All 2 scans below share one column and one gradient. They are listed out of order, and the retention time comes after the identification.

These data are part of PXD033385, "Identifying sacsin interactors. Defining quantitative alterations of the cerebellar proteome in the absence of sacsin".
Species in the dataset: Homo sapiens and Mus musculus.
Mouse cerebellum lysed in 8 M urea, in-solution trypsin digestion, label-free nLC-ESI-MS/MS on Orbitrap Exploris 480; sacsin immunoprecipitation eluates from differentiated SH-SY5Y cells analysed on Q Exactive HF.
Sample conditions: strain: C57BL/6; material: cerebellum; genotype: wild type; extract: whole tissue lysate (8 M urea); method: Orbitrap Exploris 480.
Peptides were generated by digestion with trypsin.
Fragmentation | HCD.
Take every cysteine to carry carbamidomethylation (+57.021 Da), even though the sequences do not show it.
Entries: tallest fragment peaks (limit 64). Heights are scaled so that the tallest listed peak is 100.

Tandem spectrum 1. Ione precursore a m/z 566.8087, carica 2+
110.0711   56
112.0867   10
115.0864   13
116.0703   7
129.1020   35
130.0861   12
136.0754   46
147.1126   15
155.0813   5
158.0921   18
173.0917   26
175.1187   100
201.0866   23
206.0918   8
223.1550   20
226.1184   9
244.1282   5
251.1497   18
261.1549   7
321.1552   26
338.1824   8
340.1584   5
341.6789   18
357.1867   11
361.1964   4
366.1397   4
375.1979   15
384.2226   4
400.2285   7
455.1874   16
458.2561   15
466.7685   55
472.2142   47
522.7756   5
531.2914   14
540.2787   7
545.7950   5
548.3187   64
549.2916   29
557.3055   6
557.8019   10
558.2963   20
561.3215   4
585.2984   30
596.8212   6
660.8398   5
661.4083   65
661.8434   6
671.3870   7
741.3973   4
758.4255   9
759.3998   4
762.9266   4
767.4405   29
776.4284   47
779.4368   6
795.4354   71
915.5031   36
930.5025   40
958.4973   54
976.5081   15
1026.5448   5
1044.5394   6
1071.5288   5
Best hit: AERDLPLYR [0.99]
Marked peaks:
175.1187,y1
338.1824,y2
548.3187,y4
661.4083,y5
776.4284,y6
466.7685,y7 2+
531.2914,y8 2+
201.0866,b2
357.1867,b3
472.2142,b4
585.2984,b5
341.6789,b6 2+
795.4354,b7
958.4973,b8
158.0921,y1-NH3
321.1552,y2-NH3
758.4255,y6-H2O
759.3998,y6-NH3
915.5031,y7-NH3
458.2561,y7-NH3 2+
1044.5394,y8-NH3
522.7756,y8-NH3 2+
340.1584,b3-NH3
455.1874,b4-NH3
173.0917,a2
557.3055,a5
767.4405,a7
930.5025,a8
557.8019,p-H2O 2+
558.2963,p-NH3 2+
112.0867,immonium R-NH3
136.0754,immonium Y
Eluted at 29.8 min

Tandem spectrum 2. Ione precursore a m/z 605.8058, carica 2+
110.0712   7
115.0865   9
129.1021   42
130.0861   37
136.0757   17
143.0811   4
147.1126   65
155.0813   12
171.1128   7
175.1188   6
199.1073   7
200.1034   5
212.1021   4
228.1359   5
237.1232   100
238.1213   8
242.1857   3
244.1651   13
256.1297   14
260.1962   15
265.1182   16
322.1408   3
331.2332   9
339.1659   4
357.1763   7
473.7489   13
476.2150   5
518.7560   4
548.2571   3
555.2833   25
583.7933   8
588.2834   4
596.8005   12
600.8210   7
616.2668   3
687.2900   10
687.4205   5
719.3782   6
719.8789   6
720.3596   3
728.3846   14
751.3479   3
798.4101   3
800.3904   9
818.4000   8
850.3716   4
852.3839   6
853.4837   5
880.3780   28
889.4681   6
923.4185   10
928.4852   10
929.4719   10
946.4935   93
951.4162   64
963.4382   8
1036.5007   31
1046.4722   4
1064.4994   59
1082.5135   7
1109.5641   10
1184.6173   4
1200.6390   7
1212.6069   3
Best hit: TYGSDRAEALK [0.99]
Marked peaks:
147.1126,y1
260.1962,y2
331.2332,y3
687.4205,y6
889.4681,y8
946.4935,y9
473.7489,y9 2+
1109.5641,y10
555.2833,y10 2+
265.1182,b2
322.1408,b3
880.3780,b8
951.4162,b9
476.2150,b9 2+
1064.4994,b10
129.1021,y1-H2O
130.0861,y1-NH3
242.1857,y2-H2O
928.4852,y9-H2O
929.4719,y9-NH3
237.1232,a2
852.3839,a8
923.4185,a9
1036.5007,a10
596.8005,p-H2O 2+
136.0757,immonium Y
Eluted at 25.5 min